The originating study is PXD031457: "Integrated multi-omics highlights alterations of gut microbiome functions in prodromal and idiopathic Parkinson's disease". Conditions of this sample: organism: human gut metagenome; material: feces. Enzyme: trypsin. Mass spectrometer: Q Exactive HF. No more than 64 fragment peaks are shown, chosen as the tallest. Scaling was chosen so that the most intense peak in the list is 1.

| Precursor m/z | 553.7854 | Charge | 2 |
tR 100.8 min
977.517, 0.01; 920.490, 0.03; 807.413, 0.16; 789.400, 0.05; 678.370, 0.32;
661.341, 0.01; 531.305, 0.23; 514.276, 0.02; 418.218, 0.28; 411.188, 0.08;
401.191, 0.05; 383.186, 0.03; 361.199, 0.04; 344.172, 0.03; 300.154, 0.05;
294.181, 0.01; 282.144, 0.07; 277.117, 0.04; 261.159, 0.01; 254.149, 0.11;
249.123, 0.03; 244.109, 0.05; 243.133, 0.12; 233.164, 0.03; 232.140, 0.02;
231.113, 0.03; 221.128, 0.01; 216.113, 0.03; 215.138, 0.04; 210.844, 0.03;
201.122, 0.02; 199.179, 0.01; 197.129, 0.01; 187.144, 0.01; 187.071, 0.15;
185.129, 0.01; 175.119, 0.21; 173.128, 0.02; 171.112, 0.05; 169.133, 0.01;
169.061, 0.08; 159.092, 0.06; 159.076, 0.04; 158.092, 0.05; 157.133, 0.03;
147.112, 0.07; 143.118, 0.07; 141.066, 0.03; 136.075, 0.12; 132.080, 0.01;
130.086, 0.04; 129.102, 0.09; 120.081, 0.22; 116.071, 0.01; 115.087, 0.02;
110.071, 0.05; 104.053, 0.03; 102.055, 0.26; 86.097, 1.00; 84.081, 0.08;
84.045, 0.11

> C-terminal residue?
R, that is, arginine.

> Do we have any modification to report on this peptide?
No, there is none to report.

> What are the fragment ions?
175.119: y1; 361.199: y2; 418.218: y3; 531.305: y4; 678.370: y5; 807.413: y6; 920.490: y7; 977.517: y8; 187.071: b2; 300.154: b3; 158.092: y1-NH3; 344.172: y2-NH3; 401.191: y3-NH3; 514.276: y4-NH3; 661.341: y5-NH3; 789.400: y6-H2O; 169.061: b2-H2O; 282.144: b3-H2O; 411.188: b4-H2O; 102.055: a1; 159.076: a2; 143.118: int. GL-CO; 171.112: int. GL; 215.138: int. LE-CO; 216.113: int. GW-CO; 233.164: int. FL-CO; 243.133: int. LE; 244.109: int. GW; 249.123: int. EF-CO; 261.159: int. FL; 277.117: int. EF; 84.045: imm E-H2O; 86.097: imm L/I; 120.081: imm F; 159.092: imm W

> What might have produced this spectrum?
1) EGLEFLGWR (confidence 99%)

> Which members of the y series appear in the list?
y1, y2, y3, y4, y5, y6, y7 and y8.

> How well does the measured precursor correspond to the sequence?
m/z calculated: 553.7851. Resulting error: +0.5 ppm.